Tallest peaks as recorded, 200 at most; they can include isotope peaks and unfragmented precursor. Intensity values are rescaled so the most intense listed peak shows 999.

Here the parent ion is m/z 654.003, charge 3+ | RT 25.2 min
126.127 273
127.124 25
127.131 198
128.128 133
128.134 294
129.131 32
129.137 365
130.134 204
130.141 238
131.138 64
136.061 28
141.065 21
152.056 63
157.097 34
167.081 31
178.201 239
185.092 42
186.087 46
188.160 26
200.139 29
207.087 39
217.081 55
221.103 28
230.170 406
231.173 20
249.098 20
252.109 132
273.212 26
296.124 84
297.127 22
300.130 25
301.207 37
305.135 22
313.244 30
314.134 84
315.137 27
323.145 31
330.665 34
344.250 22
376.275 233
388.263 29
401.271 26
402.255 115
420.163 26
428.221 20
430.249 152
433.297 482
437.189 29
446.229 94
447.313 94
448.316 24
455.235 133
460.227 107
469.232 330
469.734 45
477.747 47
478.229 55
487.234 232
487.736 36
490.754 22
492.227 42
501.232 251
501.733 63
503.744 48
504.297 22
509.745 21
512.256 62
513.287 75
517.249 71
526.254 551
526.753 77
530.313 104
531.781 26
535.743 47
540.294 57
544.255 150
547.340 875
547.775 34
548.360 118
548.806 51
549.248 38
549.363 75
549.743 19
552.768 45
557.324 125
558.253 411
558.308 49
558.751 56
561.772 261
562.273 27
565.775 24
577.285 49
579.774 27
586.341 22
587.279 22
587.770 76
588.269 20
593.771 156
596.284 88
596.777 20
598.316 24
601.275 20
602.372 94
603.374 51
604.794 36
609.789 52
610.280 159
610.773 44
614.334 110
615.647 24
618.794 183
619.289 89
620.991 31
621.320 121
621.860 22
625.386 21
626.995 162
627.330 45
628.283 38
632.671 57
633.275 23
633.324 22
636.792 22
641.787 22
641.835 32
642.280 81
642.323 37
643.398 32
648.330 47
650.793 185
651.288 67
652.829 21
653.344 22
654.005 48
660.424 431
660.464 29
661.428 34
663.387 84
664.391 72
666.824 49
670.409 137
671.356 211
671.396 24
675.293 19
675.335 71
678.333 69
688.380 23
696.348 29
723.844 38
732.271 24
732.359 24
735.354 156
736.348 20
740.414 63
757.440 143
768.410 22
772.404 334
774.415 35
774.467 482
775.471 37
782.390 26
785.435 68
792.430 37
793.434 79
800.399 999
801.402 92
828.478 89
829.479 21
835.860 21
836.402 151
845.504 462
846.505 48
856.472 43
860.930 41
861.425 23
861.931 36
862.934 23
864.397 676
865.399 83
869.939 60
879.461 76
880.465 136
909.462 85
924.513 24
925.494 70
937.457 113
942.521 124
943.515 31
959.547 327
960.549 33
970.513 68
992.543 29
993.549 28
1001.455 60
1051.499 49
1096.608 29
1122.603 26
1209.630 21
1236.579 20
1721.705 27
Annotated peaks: 376.275 = y1; 433.297 = y2; 547.340 = y3; 660.424 = y4; 774.467 = y5; 845.504 = y6; 959.547 = y7; 1096.608 = y8; 548.806 = y8++; 641.835 = y10++; 301.207 = b1; 430.249 = b2; 577.285 = b3; 678.333 = b4; 735.354 = b5; 864.397 = b6; 1001.455 = b7; 501.232 = b7++; 558.253 = b8++; 593.771 = b9++; 650.793 = b10++; 530.313 = y3-NH3; 643.398 = y4-NH3; 757.440 = y5-NH3; 828.478 = y6-NH3; 942.521 = y7-NH3; 540.294 = y8-NH3++; 633.324 = y10-NH3++; 513.287 = b3-CH4SO; 614.334 = b4-CH4SO; 671.356 = b5-CH4SO; 800.399 = b6-CH4SO; 937.457 = b7-CH4SO; 492.227 = b7-H2O++; 1051.499 = b8-CH4SO; 549.248 = b8-H2O++; 549.743 = b8-NH3++; 1236.579 = b10-CH4SO; 641.787 = b10-H2O++; 642.280 = b10-NH3++; 273.212 = a1; 402.255 = a2; 836.402 = a6; 632.671 = precursor-CH4SO+++; 648.330 = precursor-NH3+++; 654.005 = precursor+++; 186.087 = int NA; 252.109 = int HN; 300.130 = int NAN; 323.145 = int HNA; 437.189 = int HNAN; 230.170 = intact tag; 126.127 = reporter ion; 127.124 = reporter ion; 127.131 = reporter ion; 128.128 = reporter ion; 128.134 = reporter ion; 129.131 = reporter ion; 129.137 = reporter ion; 130.134 = reporter ion; 130.141 = reporter ion; 131.138 = reporter ion; 231.173 = intact tag isotope; 501.733 = b7++ isotope; 558.751 = b8++ isotope; 651.288 = b10++ isotope; 661.428 = y4 isotope; 775.471 = y5 isotope; 801.402 = b6-CH4SO isotope; 829.479 = y6-NH3 isotope; 846.505 = y6 isotope; 865.399 = b6 isotope; 960.549 = y7 isotope
What it could be:
1. (tmt)-AEM(ox)TGEHNANLNGK(tmt) (99%)
PTMs: a TMT 6/10/11-plex tag on the N-terminus, oxidation on M3 and a TMT 6/10/11-plex tag on K14; Molecular formula: C75[13C]8H136N22[15N]2O28S; Calculated mass: 1958.9886 Da; Share of listed intensity explained: 59%; Protein: Apolipoprotein B-100 (Apob, E9Q414); Location: 3009-3022; Taxon: Mus musculus; Neutral mass: 1958.987 Da; Residues the ladder does not order: none

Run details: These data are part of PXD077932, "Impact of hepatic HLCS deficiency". Material from Mus musculus was analysed. Cleaved with trypsin. Measured on Orbitrap Fusion Lumos (HCD).